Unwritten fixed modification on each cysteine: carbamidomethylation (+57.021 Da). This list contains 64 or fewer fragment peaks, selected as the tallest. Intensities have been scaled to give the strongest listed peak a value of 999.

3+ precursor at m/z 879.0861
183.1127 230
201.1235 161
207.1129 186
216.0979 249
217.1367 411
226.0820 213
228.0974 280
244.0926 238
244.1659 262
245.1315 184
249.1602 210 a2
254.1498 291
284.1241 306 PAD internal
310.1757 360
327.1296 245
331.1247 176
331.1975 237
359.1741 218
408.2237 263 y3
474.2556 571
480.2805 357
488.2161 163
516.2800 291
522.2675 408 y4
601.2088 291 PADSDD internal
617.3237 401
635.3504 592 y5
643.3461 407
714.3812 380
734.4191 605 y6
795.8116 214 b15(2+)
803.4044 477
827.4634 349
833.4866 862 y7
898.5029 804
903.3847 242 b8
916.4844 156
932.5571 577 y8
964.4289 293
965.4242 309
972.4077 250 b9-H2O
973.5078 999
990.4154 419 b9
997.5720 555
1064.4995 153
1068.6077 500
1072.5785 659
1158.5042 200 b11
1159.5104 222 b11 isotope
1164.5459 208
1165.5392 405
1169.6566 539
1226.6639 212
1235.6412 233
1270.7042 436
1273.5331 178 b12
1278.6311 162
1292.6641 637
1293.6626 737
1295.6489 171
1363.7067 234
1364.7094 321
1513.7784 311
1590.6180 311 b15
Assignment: IYSHEGTDSPADSDDIVVVLNNFK
Est. probability: 90%
Also possible: nothing close
Mods: none | Chemical formula: C115H175N29O42 | Mass error: -3.2 ppm | Neutral mass: 2634.236 Da | Stretches of unproven order: I1-D8, P10-A11, S13-D15, N22-K24
Further peaks fit a co-eluting peptide: GTSFAGYVGLWTGQSPK (2+, m/z 878.44): y2 244.17, y3 331.20, y5 516.28, y6 617.32, y7 803.40, y8 916.48, y9 973.51, y10 1072.58, y11 1235.64, y12 1292.66, y13 1363.71

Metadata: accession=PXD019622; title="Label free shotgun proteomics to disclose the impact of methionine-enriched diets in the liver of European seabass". organism=Dicentrarchus labrax. The sample: material: liver; time: 85 days of feeding. The proteins were cleaved with trypsin. Spectrometer: Q Exactive.